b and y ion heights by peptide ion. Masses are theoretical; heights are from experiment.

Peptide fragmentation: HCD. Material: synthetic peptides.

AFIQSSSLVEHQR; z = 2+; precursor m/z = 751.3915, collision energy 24
175.119 8 y1
219.113 42 b2
303.178 18 y2
332.197 24 b3
440.236 26 y3
460.255 6 b4
521.767 6 y9²⁺
547.287 10 b5
569.279 39 y4
585.797 47 y10²⁺
642.339 100 y11²⁺
668.347 31 y5
715.873 13 y12²⁺
721.352 3 b7
781.432 14 y6
834.436 5 b8
868.464 31 y7
933.504 9 b9
955.496 41 y8
1042.528 82 y9
1062.547 5 b10
1170.586 47 y10
1199.605 11 b11
1283.670 10 y11
1327.664 6 b12

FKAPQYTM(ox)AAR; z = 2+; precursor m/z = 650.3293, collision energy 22
175.119 3 y1
276.171 58 b2
347.208 51 b3
428.703 1 y7²⁺
464.229 1 y4
477.229 33 y8²⁺
512.748 38 y9²⁺
565.276 3 y5
572.319 1 b5
576.795 12 y10²⁺
728.340 6 y6
735.382 2 b6
856.398 3 y7
953.451 100 y8
1024.488 57 y9
1125.540 2 b10

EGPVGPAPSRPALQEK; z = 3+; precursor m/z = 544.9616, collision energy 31
147.113 3 y1
187.071 1 b2
276.155 2 y2
284.124 2 b3
383.193 1 b4
404.214 1 y3
440.214 1 b5
513.291 16 y9²⁺
548.809 4 y10²⁺
588.335 1 y5
597.336 47 y11²⁺
625.846 100 y12²⁺
675.380 11 y13²⁺
685.388 1 y6
705.357 1 b8
723.907 4 y14²⁺
752.418 2 y15²⁺
1025.574 3 y9
1096.611 1 y10

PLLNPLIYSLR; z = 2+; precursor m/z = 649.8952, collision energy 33
175.119 20 y1
211.144 72 b2
288.203 6 y2
324.228 19 b3
431.263 10 y7²⁺
438.271 25 b4
538.298 10 y4
651.382 10 y5
861.519 100 y7
975.562 40 y8
1088.646 41 y9
1201.730 10 y10

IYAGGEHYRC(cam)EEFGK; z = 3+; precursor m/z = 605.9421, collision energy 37
147.113 29 y1
204.134 58 y2
277.155 30 b2
351.203 43 y3
462.235 10 b5
480.245 12 y4
613.275 32 y9²⁺
706.307 19 y11²⁺
734.817 57 y12²⁺
769.319 4 y6
770.336 100 y13²⁺
851.868 45 y14²⁺
925.420 16 y7
1088.483 29 y8
1225.542 13 y9
1336.574 12 b11
1468.627 4 y12